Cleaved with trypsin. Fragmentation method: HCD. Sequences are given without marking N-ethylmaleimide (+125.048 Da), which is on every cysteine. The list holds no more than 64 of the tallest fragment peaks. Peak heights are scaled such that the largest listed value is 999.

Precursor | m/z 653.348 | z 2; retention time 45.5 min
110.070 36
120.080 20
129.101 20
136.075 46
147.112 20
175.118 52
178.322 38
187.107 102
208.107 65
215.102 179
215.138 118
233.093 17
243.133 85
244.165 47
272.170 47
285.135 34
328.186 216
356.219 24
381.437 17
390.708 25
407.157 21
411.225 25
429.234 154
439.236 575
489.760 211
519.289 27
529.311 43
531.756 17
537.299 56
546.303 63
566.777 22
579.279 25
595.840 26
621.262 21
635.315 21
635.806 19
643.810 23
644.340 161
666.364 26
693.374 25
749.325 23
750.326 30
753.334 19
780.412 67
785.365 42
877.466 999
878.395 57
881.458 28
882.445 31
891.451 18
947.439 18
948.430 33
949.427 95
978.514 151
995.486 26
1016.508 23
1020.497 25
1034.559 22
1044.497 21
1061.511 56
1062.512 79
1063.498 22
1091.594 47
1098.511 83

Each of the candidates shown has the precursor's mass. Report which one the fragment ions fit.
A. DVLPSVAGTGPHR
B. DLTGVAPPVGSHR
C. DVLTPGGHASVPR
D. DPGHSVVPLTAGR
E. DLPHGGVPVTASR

DVLTPGGHASVPR, listed as C. Count the b and y ions that match: 9 for A, 2 for B, 16 for C, 2 for D and 2 for E.

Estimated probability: 99%
Assigned peaks: 877.466: y9 | 439.236: y9++ | 328.186: b3 | 489.760: y10++ | 215.102: b2 | 644.340: parent-H2O++ | 429.234: b4 | 978.514: y10 | 215.138: int LT | 187.107: a2 | 780.412: y8 | 546.303: y11++ | 537.299: y11-H2O++ | 175.118: y1 | 272.170: y2 | 1091.594: y11 | 529.311: y5 | 110.070: Imm-H | 595.840: y12++ | 666.364: y6 | 411.225: b4-H2O | 390.708: y8++ | 1016.508: b11-H2O